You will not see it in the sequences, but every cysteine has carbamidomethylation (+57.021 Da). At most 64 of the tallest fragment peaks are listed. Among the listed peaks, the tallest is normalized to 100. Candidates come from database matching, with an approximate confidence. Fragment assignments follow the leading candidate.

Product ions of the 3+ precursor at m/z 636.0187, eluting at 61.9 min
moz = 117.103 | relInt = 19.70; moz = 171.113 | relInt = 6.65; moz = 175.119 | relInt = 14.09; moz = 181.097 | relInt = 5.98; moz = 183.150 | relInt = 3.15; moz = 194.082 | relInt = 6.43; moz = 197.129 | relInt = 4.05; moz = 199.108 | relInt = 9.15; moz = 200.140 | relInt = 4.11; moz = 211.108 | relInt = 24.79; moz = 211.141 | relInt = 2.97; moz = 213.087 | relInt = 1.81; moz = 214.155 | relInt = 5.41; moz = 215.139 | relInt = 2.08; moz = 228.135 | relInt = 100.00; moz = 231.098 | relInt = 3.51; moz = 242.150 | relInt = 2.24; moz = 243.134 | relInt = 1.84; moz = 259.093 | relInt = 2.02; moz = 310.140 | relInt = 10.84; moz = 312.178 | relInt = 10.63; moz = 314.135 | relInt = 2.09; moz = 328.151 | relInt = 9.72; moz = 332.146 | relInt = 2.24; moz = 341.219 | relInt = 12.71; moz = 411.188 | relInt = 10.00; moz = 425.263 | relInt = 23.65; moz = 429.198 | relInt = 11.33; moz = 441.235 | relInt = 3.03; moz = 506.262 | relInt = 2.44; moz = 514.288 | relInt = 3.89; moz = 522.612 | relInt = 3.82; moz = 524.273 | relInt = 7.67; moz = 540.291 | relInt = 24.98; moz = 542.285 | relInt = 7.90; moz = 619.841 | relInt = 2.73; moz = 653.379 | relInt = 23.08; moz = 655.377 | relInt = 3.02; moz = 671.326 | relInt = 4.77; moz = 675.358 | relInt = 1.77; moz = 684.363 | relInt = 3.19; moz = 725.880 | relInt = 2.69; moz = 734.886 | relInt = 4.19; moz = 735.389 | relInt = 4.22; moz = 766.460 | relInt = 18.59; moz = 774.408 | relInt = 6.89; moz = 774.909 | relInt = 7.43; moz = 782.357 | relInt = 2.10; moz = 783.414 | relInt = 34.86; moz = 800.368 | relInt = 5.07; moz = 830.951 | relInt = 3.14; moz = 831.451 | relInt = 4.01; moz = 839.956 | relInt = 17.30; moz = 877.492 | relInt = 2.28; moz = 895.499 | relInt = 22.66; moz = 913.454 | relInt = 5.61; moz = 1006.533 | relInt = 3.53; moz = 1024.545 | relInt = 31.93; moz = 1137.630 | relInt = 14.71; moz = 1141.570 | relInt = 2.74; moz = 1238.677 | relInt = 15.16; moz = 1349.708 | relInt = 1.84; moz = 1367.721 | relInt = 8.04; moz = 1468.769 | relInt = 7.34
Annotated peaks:
228.135,b2
783.414,y13^2+
1024.545,y8
540.291,y4
211.108,b2-NH3
425.263,y3
653.379,y5
895.499,y7
766.460,y6
839.956,y14^2+
1238.677,y10
1137.630,y9
175.119,y1
341.219,b3
429.198,int PTET
310.140,int PTE-H2O
312.178,y2
328.151,int PTE
199.108,int PT
1367.721,y11
542.285,int PTETL
774.909,y13-H2O^2+ 13C
1468.769,y12
774.408,y13-H2O^2+
171.113,int PT-CO
181.097,int PT-H2O
214.155,int QL-CO
671.326,int PTETLQ[Deamidated]
735.389,y12^2+ 13C
734.886,y12^2+
200.140,a2
197.129,int TL-H2O
831.451,y14-NH3^2+
522.612,y13^3+
1006.533,y8-H2O
231.098,int TE
684.363,y11^2+
830.951,y14-H2O^2+
441.235,int LPTE
619.841,y10^2+
725.880,y12-H2O^2+
877.492,y7-H2O
242.150,int QL
332.146,int TET
314.135,int TET-H2O
215.139,int TL
259.093,int Q[Deamidated]E
243.134,int LQ[Deamidated]
213.087,int TE-H2O
675.358,y11-H2O^2+
Possible identities:
* VQLPTETLQ[Deamidated]ELLDLHR	99%
Modifications: deamidation on Q9; Elemental formula: C84H140N22O28; Bond coverage: 14 of 15; Observed mass: 1905.034 Da

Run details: The origin of the sample is Homo sapiens. Digested with trypsin. Which fragmentation method? HCD.